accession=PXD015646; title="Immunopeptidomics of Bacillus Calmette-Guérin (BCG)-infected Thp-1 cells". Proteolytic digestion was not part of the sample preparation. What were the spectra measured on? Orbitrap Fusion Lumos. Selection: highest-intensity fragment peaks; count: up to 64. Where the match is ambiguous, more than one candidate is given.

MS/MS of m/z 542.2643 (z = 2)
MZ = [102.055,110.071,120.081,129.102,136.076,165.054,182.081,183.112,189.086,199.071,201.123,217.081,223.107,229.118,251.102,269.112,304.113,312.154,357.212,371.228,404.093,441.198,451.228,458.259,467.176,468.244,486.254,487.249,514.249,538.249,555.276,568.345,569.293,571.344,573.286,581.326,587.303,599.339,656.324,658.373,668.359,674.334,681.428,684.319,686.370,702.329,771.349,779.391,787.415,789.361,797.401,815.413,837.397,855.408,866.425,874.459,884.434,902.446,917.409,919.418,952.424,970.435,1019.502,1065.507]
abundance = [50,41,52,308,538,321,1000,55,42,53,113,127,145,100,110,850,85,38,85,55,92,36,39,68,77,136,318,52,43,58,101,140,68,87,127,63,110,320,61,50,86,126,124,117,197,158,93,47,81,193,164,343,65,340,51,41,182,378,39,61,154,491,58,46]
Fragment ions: 182.081 = y1, 269.112 = y2, 855.408 = y7, 970.435 = y8, 229.118 = b2, 357.212 = b3, 486.254 = b4, 599.339 = b5, 686.370 = b6, 815.413 = b7, 902.446 = b8, 251.102 = y2-H2O, 467.176 = y4-H2O, 837.397 = y7-H2O, 952.424 = y8-H2O, 468.244 = b4-H2O, 581.326 = b5-H2O, 668.359 = b6-H2O, 797.401 = b7-H2O, 884.434 = b8-H2O, 201.123 = a2, 458.259 = a4, 571.344 = a5, 658.373 = a6, 787.415 = a7, 189.086 = internal SE-CO, 199.071 = internal SE-H2O, 217.081 = internal SE, 304.113 = internal SES, 371.228 = internal KEL, 102.055 = imm(E), 136.076 = imm(Y)
Call: LDKELSESY
Estimated confidence: very strong
Also possible: none close
Mods: none
Elemental formula: C47H74N10O19
Precursor mass error: +0.8 ppm
Share of listed intensity explained: 69%
Cleavages seen: 8 of 8
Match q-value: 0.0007
Protein: Protein TASOR (TASOR, Q9UK61)
Location: 173-181
Precursor neutral mass: 1082.514 Da